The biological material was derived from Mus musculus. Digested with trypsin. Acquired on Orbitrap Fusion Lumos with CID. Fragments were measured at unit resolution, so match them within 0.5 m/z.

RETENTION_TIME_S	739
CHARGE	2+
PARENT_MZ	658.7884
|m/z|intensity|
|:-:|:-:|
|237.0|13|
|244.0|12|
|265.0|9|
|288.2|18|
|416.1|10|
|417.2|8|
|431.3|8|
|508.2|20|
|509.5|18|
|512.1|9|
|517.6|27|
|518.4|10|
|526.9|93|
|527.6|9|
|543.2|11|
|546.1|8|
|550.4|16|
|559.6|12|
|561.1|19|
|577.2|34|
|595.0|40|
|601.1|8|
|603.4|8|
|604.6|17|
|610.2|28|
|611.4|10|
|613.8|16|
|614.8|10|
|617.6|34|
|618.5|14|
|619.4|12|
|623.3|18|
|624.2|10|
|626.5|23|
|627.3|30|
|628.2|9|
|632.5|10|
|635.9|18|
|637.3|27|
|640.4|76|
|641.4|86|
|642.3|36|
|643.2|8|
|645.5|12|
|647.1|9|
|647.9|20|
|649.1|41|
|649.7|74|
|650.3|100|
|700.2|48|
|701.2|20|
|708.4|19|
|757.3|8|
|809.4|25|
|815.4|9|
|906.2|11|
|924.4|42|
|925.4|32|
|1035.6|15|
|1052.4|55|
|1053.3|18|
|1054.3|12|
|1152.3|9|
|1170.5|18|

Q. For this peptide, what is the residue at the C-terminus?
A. Lysine (K)

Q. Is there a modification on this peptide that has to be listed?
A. Yes, the peptide has oxidation on M6.

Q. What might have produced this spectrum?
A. YTQDTM(ox)EDAVK (99%)

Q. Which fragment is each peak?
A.
m/z 526.9: y9 2+
m/z 649.7: parent-H2O 2+
m/z 1052.4: y9
m/z 924.4: y8
m/z 577.2: y10 2+
m/z 809.4: y7
m/z 508.2: b4
m/z 708.4: y6
m/z 561.1: y5
m/z 1170.5: b10
m/z 543.2: y5-H2O
m/z 265.0: b2
m/z 1152.3: b10-H2O